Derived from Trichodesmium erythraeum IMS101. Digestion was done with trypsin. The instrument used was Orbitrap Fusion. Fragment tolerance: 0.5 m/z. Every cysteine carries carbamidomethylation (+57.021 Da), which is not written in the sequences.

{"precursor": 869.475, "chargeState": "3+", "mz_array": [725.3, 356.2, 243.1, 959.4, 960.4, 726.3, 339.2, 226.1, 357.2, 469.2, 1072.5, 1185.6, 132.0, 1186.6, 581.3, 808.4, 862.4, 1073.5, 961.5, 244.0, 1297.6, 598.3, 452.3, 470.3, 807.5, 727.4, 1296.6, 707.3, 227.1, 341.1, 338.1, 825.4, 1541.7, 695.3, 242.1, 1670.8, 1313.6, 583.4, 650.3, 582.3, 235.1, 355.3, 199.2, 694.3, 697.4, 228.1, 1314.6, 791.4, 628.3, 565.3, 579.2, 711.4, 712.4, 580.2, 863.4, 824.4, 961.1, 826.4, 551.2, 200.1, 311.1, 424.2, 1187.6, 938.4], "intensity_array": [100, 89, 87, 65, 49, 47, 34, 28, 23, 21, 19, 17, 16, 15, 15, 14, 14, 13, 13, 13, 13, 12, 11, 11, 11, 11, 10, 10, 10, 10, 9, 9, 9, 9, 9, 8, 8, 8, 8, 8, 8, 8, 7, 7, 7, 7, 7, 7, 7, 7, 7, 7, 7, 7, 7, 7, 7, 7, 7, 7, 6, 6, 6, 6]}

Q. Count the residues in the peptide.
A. It contains 23 residues.

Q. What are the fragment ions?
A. 628.3 -> y6 | 725.3 -> y7 +P | 862.4 -> y8 +H | 959.4 -> y9 +P | 1072.5 -> y10 +L | 1185.6 -> y11 +L | 1313.6 -> y12 +Q | 243.1 -> b2 +NQ | 356.2 -> b3 +L | 469.2 -> b4 +I | 235.1 -> b4^2 | 711.4 -> b6 +QN | 824.4 -> b7 +L | 707.3 -> y7-18 | 226.1 -> b2-17 | 338.1 -> b3-18 | 339.2 -> b3-17 | 452.3 -> b4-17 | 579.2 -> b5-18 | 694.3 -> b6-17 | 807.5 -> b7-17 | 357.2 -> b3 13C | 726.3 -> y7 13C | 863.4 -> y8 13C | 960.4 -> y9 13C | 1073.5 -> y10 13C | 1186.6 -> y11 13C | 1314.6 -> y12 13C

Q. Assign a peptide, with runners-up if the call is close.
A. NQLIQNLLENLQLLPHPGGGFYK, firm, 99%